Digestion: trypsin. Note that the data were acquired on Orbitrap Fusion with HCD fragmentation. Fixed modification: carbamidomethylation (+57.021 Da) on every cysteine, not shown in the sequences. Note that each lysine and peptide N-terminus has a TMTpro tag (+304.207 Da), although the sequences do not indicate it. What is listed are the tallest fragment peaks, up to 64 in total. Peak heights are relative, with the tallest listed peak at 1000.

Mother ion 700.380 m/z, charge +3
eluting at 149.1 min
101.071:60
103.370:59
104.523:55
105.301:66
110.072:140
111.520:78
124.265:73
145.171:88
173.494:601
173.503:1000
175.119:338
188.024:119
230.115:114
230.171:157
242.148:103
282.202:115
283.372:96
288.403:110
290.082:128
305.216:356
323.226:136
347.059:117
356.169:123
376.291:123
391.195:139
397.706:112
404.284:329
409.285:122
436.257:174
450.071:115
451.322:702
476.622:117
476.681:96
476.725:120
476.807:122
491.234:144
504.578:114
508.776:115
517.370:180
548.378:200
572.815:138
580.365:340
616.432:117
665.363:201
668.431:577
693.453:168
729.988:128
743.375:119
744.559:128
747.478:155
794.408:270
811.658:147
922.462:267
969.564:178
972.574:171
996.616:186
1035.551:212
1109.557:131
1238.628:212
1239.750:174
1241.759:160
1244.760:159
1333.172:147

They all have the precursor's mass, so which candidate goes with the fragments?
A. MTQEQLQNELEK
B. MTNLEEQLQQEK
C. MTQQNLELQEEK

A, sequence MTQEQLQNELEK.

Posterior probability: 99%
Peak assignments:
  451.322 y(1)
  305.216 cleaved tag
  580.365 y(2)
  794.408 b(4)
  922.462 b(5)
  1035.551 b(6)
  665.363 b(3)
  436.257 b(1)
  693.453 y(3)
  101.071 immonium Q